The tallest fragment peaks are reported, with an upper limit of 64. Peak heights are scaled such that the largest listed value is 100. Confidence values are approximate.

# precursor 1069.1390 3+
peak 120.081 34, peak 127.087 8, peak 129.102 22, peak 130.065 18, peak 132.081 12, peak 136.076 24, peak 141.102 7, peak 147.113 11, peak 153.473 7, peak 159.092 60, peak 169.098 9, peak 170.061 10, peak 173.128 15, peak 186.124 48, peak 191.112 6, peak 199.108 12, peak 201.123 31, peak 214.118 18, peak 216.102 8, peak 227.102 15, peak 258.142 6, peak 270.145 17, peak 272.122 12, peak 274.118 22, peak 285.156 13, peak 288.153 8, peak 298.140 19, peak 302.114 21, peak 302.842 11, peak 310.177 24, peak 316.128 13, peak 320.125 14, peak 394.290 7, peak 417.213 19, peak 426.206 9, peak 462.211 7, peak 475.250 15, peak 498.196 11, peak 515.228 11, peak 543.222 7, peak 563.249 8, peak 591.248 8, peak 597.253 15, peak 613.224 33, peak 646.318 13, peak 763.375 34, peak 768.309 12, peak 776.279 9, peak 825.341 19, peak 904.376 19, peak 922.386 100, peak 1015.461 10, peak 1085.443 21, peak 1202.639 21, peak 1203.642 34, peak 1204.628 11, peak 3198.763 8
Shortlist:
  NVATM(+15.99)INNLGFDGVDIDWEYPGGNGDDYK (fairly confident)
Theoretical neutral mass: 3204.3982 Da
Precursor error: -1.0 ppm
Matched intensity: 55%
Cleavages seen: 10 of 28
Observed mass: 3204.395 Da
Residues whose order the peaks leave open: N1-V2, T4-I6, N7-E19, G23-N24, G25-D27
Marked peaks:
120.081	immonium F
129.102	y1-H2O
136.076	immonium Y
147.113	y1
159.092	immonium W
186.124	a2
214.118	b2
272.122	int(DGV)
274.118	int(DW-CO)
285.156	b3
302.114	int(DW)
310.177	y2
316.128	int(WE)
320.125	int(ATM(+15.99))
498.196	int(PGGNGD)
515.228	b5-H2O
543.222	y10 2+
597.253	y5
646.318	b6
768.309	y7
825.341	y8
904.376	y9-H2O
922.386	y9
1085.443	y10

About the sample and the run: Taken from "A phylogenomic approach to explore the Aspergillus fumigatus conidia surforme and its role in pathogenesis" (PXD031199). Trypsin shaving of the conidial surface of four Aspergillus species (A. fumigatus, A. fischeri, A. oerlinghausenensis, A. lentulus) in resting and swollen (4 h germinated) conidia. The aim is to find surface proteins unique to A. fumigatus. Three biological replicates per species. Recorded for this sample: material: conidial surface peptides (trypsin shaving); medium: potato dextrose agar. Peptides were produced with trypsin as the protease. The measurements were made on Q Exactive HF.